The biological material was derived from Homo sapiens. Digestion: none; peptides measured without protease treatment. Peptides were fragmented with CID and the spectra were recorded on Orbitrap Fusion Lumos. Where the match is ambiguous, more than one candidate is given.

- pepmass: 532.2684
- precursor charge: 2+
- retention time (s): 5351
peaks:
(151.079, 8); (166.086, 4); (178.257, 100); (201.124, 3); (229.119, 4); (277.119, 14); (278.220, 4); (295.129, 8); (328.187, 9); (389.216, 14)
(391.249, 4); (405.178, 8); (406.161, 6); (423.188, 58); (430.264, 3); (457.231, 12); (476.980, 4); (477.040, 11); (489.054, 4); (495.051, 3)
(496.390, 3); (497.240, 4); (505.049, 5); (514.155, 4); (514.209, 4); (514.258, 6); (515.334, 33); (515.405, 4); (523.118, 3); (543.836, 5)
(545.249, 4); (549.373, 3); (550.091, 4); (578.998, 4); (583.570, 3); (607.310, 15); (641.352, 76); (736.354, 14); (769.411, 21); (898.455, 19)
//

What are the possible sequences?
* DLVEALQEF [99%]

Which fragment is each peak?
y1 = 166.086 | a2 = 201.124 | b2 = 229.119 | y2-H2O = 277.119 | y2 = 295.129 | b3 = 328.187 | y3-H2O = 405.178 | y3-NH3 = 406.161 | y3 = 423.188 | b4 = 457.231 | y5 = 607.310 | b6 = 641.352 | y6 = 736.354 | b7 = 769.411 | b8 = 898.455

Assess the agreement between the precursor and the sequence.
The calculated value is m/z 532.2689, and the resulting error is -1.0 ppm.

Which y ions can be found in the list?
y1, y2, y3, y5 and y6.

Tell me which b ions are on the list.
b2, b3, b4, b6, b7 and b8.